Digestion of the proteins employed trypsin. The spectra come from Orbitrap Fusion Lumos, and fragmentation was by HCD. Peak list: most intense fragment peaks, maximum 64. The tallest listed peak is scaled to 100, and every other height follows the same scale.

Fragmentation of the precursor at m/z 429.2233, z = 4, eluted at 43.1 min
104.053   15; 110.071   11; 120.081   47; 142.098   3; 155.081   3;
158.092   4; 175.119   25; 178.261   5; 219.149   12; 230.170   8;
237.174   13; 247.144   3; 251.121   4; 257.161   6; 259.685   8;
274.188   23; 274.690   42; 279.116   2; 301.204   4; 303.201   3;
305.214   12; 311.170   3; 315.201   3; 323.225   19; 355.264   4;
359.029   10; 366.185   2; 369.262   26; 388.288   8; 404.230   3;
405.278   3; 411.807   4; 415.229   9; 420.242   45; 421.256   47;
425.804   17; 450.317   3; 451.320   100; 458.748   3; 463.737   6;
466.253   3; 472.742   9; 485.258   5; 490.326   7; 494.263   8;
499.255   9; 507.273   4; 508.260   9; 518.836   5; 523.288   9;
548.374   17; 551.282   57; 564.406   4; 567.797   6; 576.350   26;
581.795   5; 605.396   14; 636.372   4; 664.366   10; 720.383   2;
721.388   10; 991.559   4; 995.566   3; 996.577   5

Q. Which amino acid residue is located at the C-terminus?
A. It is arginine (R).

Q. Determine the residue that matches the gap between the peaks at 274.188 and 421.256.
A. Spacing 147.068 -> phenylalanine (F), residue mass 147.068.

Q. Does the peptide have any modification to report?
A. The answer is yes: a TMTpro tag on the N-terminus.

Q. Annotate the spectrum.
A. 421.256 y3 | 120.081 imm F | 175.119 y1 | 274.188 y2 | 104.053 imm M | 305.214 intact tag | 110.071 imm H | 508.260 b8^2+ | 472.742 b7^2+ | 499.255 b8-H2O^2+ | 463.737 b7-H2O^2+ | 257.161 y2-NH3 | 581.795 b9^2+ | 158.092 y1-NH3 | 404.230 y3-NH3 | 720.383 b5

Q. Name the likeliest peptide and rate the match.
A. (tmtpro)-GGVSDHSAFMFVR (near certain)

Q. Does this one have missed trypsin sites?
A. None present.

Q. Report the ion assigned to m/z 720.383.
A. Peak m/z 720.383 -> b5: the first 5 residues (GGVSD), charge 1+.